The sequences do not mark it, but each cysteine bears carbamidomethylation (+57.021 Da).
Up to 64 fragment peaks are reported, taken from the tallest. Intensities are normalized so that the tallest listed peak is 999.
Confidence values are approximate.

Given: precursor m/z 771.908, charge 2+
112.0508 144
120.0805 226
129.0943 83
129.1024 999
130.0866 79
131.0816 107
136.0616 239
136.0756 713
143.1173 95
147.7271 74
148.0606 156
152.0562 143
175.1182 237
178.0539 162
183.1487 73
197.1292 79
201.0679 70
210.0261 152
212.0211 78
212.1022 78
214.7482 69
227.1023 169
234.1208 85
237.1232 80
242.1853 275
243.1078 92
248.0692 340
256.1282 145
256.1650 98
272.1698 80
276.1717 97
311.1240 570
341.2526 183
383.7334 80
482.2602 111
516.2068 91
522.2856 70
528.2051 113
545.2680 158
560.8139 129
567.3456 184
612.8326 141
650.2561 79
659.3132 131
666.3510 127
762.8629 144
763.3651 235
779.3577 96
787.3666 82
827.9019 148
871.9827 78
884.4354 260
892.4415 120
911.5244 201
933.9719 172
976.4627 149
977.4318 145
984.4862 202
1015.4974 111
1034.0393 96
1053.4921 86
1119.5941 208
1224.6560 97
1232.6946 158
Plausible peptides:
* LKVPEPVNQNIYE [0.90]
Mods: none
Theoretical neutral mass: 1541.8090 Da
Intensity explained: 26%
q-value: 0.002
Specificity: one end was not made by the enzyme
Assignments: 136.0756 Y immonium; 311.1240 y2; 242.1853 b2; 1119.5941 b10; 567.3456 b5; 341.2526 b3; 1232.6946 b11; 148.0606 y1; 976.4627 y8; 666.3510 int PVNQNI

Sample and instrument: Derived from Staphylococcus aureus. The study examines how the atypical small RNA RsaC of Staphylococcus aureus controls the oxidative stress response, manganese import and nutritional immunity. Label-free proteomics compared cytoplasmic proteins of tested strains grown for 6 h in BHI or in manganese-depleted (chelex-treated) BHI with or without added MnCl2. Cleavage enzyme: trypsin.